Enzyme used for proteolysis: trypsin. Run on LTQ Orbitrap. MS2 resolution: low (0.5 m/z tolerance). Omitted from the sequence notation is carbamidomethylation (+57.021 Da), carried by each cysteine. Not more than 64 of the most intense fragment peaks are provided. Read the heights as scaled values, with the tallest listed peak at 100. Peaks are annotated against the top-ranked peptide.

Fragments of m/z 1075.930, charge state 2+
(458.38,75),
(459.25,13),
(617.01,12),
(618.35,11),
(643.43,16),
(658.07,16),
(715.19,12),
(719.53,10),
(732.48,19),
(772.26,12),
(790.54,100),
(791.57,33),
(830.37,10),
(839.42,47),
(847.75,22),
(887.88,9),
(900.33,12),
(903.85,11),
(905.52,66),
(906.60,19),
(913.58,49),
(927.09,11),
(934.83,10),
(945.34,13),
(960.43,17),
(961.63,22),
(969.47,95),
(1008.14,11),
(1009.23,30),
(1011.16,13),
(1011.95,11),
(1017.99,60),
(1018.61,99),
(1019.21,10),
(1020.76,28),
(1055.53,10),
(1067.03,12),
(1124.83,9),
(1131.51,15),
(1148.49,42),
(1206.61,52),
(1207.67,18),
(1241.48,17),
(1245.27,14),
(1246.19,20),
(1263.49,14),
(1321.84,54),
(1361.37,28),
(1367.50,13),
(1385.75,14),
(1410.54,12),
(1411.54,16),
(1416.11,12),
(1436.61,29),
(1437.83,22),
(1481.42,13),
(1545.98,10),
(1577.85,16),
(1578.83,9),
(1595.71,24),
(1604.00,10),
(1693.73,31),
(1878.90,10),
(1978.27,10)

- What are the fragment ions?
  458.38 (y4), 643.43 (y6), 790.54 (y7), 905.52 (y8), 1020.76 (y9), 1206.61 (y11), 1321.84 (y12), 1436.61 (y13), 1018.61 (y18++), 715.19 (b6), 830.37 (b7), 945.34 (b8), 1131.51 (b10), 1361.37 (b12), 1693.73 (b15), 839.42 (y16-H3PO4++), 969.47 (y18-H3PO4++), 732.48 (b7-H3PO4), 1148.49 (b11-H3PO4), 1263.49 (b12-H3PO4), 1410.54 (b13-H3PO4), 1595.71 (b15-H3PO4), 1878.90 (b18-H3PO4), 1067.03 (precursor-H2O++), 459.25 (y4 M+1), 791.57 (y7 M+1), 906.60 (y8 M+1), 1207.67 (y11 M+1)

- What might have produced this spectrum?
  #1 DLFGS(+79.97)DDDADDDFGKPSVR, probability 0.99

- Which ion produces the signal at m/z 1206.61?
  For m/z 1206.61, the assignment is y11: the last 11 residues (ADDDFGKPSVR), charge 1+.